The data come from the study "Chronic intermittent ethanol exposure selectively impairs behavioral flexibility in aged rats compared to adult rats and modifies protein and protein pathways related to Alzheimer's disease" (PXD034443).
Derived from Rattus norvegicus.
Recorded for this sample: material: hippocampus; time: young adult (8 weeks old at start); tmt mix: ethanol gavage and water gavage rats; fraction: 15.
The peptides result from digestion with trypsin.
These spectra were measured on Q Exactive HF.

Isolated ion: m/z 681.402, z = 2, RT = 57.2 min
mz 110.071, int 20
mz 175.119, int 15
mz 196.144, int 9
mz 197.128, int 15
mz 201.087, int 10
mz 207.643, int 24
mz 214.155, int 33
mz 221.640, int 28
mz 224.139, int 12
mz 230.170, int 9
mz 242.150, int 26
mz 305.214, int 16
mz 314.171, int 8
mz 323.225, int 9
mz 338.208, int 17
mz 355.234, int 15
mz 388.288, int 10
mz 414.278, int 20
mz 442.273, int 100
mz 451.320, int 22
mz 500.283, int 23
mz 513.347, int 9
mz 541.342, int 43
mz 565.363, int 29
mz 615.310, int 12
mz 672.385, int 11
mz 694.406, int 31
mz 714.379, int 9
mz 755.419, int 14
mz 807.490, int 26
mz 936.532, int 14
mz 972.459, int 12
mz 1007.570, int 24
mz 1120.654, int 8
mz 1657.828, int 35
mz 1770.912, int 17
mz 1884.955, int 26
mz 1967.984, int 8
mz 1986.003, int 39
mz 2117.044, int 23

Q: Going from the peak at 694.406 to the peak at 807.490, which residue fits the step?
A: They sit 113.084 apart, and that matches leucine or isoleucine (L/I) (residue mass 113.084).

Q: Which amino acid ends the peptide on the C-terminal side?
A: Lysine (K).

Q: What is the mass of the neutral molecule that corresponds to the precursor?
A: 1360.789 Da, obtained as 2 × (m/z − 1.00728).

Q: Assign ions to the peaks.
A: {"214.155": "a2", "224.139": "b2-H2O", "242.150": "b2", "305.214": "intact tag", "314.171": "internal IAE", "338.208": "b3-NH3", "355.234": "b3", "451.320": "y1", "565.363": "y2", "694.406": "y3", "807.490": "y4", "936.532": "y5", "1007.570": "y6", "1120.654": "y7"}

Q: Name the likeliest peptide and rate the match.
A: QLIAELENK[+304.2071]
ID confidence: 99%

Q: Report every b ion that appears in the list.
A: b2 and b3.

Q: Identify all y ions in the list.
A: y1, y2, y3, y4, y5, y6 and y7.

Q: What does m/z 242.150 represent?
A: Ion b2 is the peak at m/z 242.150: the first 2 residues (QL), charge 1+.